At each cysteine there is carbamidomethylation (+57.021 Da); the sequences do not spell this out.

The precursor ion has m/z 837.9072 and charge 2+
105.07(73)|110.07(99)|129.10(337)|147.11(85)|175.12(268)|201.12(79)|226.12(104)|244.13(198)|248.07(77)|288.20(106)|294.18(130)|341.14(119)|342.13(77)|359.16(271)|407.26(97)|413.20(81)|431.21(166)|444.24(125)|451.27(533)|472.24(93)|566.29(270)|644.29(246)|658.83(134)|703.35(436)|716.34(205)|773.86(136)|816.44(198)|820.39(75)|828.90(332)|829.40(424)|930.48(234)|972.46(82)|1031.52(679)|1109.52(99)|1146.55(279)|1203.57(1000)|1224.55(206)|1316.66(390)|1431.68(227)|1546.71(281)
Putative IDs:
1. KDDLGDTNLHDYLR [0.99]
Modifications: none
Chemical formula: C71H111N21O26
Calculated monoisotopic mass: 1673.8009 Da
Bond coverage: 13 of 13
Species: Homo sapiens
Stretches of unproven order: none
Explained peaks:
m/z 175.12: y1
m/z 288.20: y2
m/z 451.27: y3
m/z 566.29: y4
m/z 703.35: y5
m/z 816.44: y6
m/z 930.48: y7
m/z 1031.52: y8
m/z 1146.55: y9
m/z 1203.57: y10
m/z 1316.66: y11
m/z 658.83: y11++
m/z 1431.68: y12
m/z 716.34: y12++
m/z 1546.71: y13
m/z 773.86: y13++
m/z 244.13: b2
m/z 359.16: b3
m/z 472.24: b4
m/z 644.29: b6
m/z 972.46: b9
m/z 1109.52: b10
m/z 1224.55: b11
m/z 226.12: b2-H2O
m/z 341.14: b3-H2O
m/z 342.13: b3-NH3
m/z 444.24: a4
m/z 828.90: precursor-H2O++
m/z 829.40: precursor-NH3++
m/z 110.07: imm. H

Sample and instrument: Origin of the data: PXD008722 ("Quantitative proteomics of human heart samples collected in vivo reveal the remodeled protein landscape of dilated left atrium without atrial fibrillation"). organism=Homo sapiens. Protease: trypsin. Fragmentation by HCD; spectra measured on Q Exactive.